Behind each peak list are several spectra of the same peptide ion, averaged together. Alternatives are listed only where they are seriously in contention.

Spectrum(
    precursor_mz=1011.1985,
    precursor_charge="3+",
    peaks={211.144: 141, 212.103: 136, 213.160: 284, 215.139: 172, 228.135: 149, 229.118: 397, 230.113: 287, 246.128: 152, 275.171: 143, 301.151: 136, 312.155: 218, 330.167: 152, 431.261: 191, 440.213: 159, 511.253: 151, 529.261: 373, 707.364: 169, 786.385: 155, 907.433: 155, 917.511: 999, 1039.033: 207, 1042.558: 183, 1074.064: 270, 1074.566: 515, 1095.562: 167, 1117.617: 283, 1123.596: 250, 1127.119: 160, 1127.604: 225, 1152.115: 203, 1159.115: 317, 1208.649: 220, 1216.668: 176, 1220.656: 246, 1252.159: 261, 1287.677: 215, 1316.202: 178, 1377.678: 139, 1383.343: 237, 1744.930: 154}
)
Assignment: DLTQAWAVAM(+15.99)ALGVEDKVTVPLFEGVQK
Certainty: fairly confident, 90%
Lower-ranked matches: none
Theoretical neutral mass: 3030.5736 Da
Bond coverage: 13 of 27
Protein's organism: Escherichia coli
Stretches of unproven order: D1-L2, Q4-A5, A9-L12, G13-K17, T19-V20, P21-L22, F23-E24, G25-V26, Q27-K28
What each peak is:
mz,ion
211.144,internal PL
212.103,internal TQ-H2O
215.139,internal LT
228.135,internal VQ
229.118,b2
230.113,internal TQ
275.171,y2
301.151,internal TQA
312.155,b3-H2O
330.167,b3
431.261,y4
440.213,b4-H2O
511.253,b5-H2O
529.261,b5
707.364,y6
786.385,b7
917.511,y8
1074.064,y20 2+
1074.566,y20 2+ isotope
1117.617,y10
1123.596,y21 2+
1127.119,y22-CH4SO 2+
1127.604,y22-CH4SO 2+ isotope
1159.115,y22 2+
1216.668,y11
1252.159,y23 2+
1287.677,b12
1744.930,y16

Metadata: The sample was sourced from Escherichia coli. MS/MS fragmentation: HCD.